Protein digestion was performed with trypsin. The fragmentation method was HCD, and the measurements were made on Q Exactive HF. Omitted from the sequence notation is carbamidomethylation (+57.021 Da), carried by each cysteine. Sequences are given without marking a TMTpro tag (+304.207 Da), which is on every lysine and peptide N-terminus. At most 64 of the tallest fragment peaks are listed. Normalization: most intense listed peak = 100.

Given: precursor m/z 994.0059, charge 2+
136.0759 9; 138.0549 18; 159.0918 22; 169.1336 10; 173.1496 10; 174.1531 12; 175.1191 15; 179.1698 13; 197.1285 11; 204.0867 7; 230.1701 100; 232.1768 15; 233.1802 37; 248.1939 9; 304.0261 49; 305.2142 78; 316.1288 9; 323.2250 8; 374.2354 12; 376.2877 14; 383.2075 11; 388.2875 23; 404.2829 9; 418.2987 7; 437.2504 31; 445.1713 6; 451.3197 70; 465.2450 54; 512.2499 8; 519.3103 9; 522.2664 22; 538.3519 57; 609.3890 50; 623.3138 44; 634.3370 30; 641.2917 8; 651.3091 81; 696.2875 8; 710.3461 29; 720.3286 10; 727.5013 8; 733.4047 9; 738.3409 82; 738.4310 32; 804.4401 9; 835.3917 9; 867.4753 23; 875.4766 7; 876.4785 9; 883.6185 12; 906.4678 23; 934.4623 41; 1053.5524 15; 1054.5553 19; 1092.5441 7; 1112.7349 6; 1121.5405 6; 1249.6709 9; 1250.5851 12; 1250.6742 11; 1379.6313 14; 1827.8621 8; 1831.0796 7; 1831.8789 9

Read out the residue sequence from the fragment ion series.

Charge 2+ and m/z 994.0059 put the neutral mass of the precursor at 1985.997 Da.

y fragments, read from the C-terminus, starting with one water and one proton (19.018):
y1 451.3197: +432.3019 = K(+304.21)
y2 538.3519: +87.0322 = S
y3 609.3890: +71.0371 = A
y4 738.4310: +129.0420 = E
y5 867.4753: +129.0443 = E
y6 1053.5524: +186.0771 = W
y8 1249.6709: +196.1185 = a gap that fits P + V (order open)
Subtract the last y ion from the whole peptide (MH+): 737.33 = an unassigned stretch

From the N-terminus, the b series, with one proton (1.007) as its origin:
b1 465.2450: +464.2377 = C(+57.02) with the terminal +304.21
b2 522.2664: +57.0214 = G
b3 651.3091: +129.0427 = E
b4 738.3409: +87.0318 = S
b5 835.3917: +97.0508 = P
b6 934.4623: +99.0706 = V

The sequence assigned to this spectrum is CGESPVWEEASK, and its computed mass is 1986.001 Da.

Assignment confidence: 99%
Peak annotations:
ion	m/z
b4+	738.3409
b3+	651.3091
intact tag	305.2142
y1+	451.3197
y2+	538.3519
b1+	465.2450
y3+	609.3890
a3+	623.3138
b6+	934.4623
y4+	738.4310
a1+	437.2504
a4+	710.3461
a6+	906.4678
y5+	867.4753
W immonium	159.0918
b2+	522.2664
y6+ 13C	1054.5553
y6+	1053.5524
internal PVW	383.2075
internal PV	197.1285
y8+ 13C	1250.6742
internal PV-CO	169.1336
b4-H2O+	720.3286
internal WE	316.1288
y8+	1249.6709
b5+	835.3917
internal PVWEE	641.2917
internal PVWE	512.2499
internal WEE	445.1713